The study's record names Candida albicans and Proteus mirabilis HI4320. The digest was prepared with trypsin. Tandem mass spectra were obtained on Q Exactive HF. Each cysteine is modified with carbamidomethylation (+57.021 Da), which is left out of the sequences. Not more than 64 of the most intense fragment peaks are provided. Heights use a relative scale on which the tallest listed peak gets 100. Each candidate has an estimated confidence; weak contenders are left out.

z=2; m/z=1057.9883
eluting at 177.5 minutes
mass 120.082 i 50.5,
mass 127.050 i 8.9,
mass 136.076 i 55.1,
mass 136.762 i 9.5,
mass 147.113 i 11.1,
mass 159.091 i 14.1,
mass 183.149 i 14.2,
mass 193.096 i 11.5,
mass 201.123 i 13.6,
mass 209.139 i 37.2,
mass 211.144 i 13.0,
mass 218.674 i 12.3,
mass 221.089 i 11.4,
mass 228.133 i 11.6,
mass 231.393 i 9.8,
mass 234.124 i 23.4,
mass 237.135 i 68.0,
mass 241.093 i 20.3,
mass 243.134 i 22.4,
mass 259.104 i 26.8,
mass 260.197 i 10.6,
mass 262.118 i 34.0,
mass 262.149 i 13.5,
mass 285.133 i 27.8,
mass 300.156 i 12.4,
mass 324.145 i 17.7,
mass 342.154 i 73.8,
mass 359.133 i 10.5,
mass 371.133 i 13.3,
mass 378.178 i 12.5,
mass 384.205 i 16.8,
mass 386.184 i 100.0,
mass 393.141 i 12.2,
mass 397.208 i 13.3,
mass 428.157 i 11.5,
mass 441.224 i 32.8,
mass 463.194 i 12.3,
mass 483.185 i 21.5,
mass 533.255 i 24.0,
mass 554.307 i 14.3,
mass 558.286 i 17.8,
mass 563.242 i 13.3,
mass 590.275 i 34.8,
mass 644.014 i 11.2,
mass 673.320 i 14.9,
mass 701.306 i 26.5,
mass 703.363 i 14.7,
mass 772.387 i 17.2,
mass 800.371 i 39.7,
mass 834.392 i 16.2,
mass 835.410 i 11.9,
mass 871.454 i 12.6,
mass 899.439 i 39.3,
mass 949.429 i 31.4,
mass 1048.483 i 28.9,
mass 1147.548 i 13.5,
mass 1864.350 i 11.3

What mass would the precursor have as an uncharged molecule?
The calculation (m/z − 1.00728) × 2 returns 2113.962 Da.

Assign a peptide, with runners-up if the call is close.
GSNFGYDNLVVDMLGFHVM (firm, 99%)

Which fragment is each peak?
y3 (386.18) | y4 (533.26) | y5 (590.28) | y6 (703.36) | y7 (834.39) | y8 (949.43) | y9 (1048.48) | y10 (1147.55) | b3 (259.10) | b5 (463.19) | b2-H2O (127.05) | b3-H2O (241.09) | internal GFH (342.15) | internal FHV (384.21) | internal YDN (393.14) | internal GFHV (441.22) | internal FGYD (483.19) | imm. F (120.08) | imm. Y (136.08)